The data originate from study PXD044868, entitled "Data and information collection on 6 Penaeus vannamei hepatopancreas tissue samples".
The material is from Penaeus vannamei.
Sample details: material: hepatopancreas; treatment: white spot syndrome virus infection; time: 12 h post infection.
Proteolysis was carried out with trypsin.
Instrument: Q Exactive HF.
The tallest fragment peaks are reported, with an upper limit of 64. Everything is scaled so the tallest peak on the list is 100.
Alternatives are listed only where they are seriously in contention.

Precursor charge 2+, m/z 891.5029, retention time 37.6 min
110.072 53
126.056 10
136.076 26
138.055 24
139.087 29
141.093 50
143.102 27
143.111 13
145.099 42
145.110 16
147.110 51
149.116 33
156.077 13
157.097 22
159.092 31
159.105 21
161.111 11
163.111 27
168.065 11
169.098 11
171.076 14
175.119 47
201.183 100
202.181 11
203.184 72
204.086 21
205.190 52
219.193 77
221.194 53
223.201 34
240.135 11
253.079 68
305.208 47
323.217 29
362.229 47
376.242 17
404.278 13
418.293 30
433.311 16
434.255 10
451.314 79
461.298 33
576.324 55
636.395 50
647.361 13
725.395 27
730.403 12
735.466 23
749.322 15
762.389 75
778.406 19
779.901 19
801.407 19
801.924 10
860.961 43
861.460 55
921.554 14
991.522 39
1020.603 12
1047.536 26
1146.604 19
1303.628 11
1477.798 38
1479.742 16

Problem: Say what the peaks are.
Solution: y1 451.31; y3 636.40; y4 735.47; y5 921.55; y6 1020.60; b1 362.23; b2 461.30; b3 576.32; b4 647.36; b5 762.39; b6 861.46; b7 1047.54; b8 1146.60; a2 433.31; immonium W 159.09

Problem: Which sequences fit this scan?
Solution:
1. (itraq8)-GVDADVWVGQK(itraq8), probability 0.99

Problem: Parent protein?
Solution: Uncharacterized protein (C7M84_008995, A0A3R7MC62), residues 413 to 423 (other genes whose proteins hold it: 1).

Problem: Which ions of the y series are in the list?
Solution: y1, y3, y4, y5 and y6.

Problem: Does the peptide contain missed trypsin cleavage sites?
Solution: Zero missed sites.